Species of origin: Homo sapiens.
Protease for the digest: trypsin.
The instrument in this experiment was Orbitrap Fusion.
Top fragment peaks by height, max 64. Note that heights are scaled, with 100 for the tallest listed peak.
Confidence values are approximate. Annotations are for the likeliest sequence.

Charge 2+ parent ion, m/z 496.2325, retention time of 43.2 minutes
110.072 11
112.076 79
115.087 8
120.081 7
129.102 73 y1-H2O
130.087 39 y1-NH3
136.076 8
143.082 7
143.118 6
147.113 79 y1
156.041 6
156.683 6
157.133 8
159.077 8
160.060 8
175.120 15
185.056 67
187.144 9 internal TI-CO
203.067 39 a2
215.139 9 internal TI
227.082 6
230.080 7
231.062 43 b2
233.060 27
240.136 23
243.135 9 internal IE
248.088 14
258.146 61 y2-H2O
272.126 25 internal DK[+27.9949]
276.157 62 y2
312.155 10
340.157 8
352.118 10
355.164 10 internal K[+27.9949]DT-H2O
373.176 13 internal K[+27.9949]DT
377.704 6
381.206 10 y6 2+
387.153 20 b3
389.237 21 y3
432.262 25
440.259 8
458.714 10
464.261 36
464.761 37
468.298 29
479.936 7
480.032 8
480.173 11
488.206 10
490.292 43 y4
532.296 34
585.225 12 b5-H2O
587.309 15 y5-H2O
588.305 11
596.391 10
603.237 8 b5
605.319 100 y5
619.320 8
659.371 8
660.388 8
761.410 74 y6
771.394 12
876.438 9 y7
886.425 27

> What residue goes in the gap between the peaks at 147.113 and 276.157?
The gap equals 129.044 and corresponds to glutamate (E), which has a residue mass of 129.043.

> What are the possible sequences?
1. DDK[+27.9949]DTIEK	probable

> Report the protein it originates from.
Ras-related C3 botulinum toxin substrate 1 (RAC1, P63000), residues 121 to 128; the same sequence is also encoded elsewhere (other genes: 1).

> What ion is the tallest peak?
The ion observed at m/z 605.319 is y5. It represents the last 5 residues (DTIEK), charge 1+.

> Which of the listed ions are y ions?
y1, y2, y3, y4, y5, y6 and y7.

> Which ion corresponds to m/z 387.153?
m/z: 387.153 | Ion: b3 | Description: the first 3 residues (DDK), charge 1+